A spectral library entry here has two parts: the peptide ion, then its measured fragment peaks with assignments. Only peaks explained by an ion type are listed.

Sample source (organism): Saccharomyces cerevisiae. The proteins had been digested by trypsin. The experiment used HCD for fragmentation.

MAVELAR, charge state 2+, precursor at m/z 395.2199
{102.056, 2} = immonium E
{104.053, 81} = immonium M
{112.087, 3} = immonium R-NH3
{143.118, 8} = internal-AV-CO
{158.093, 4} = y1-NH3
{171.113, 6} = internal-AV
{175.091, 72} = a2
{175.120, 24} = y1
{185.129, 1} = internal-LA
{203.086, 45} = b2
{246.157, 6} = y2
{294.182, 1} = y5++
{300.157, 4} = internal-AVE
{302.155, 3} = b3
{342.212, 8} = y3-NH3
{359.242, 30} = y3
{386.705, 5} = precursor-NH3++
{413.243, 3} = internal-AVEL
{470.274, 8} = y4-H2O
{471.258, 2} = y4-NH3
{488.285, 62} = y4
{587.353, 98} = y5
{640.380, 1} = y6-H2O
{658.391, 100} = y6
Posterior probability: 99%

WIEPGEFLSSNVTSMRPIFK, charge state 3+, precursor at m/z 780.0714
{120.081, 13} = immonium F
{129.103, 5} = y1-H2O
{130.087, 4} = y1-NH3
{147.114, 5} = y1
{155.083, 6} = internal-PG
{159.092, 26} = immonium W
{186.124, 12} = internal-NV-CO
{214.120, 6} = internal-NV
{272.177, 100} = a2
{284.126, 17} = internal-EPG
{294.184, 8} = y2
{300.172, 24} = b2
{334.143, 8} = internal-GEF
{429.217, 7} = b3
{431.195, 17} = internal-PGEF
{504.319, 6} = y4
{544.277, 7} = internal-PGEFL
{660.416, 6} = y5
{683.865, 8} = y12++
{684.366, 9} = y12++ M+1
{740.407, 7} = y13++
{813.942, 9} = y14++
{878.487, 17} = y7
{906.969, 5} = y16++
{946.487, 4} = y17-H2O++
{955.501, 37} = y17++
{979.541, 27} = y8
{1011.029, 7} = y18-H2O++
{1020.032, 6} = y18++
{1020.525, 9} = y18++ M+1
{1078.618, 8} = y9
{1192.656, 11} = y10
{1279.675, 17} = y11
{1366.719, 30} = y12
{1479.786, 10} = y13
Posterior probability: 99%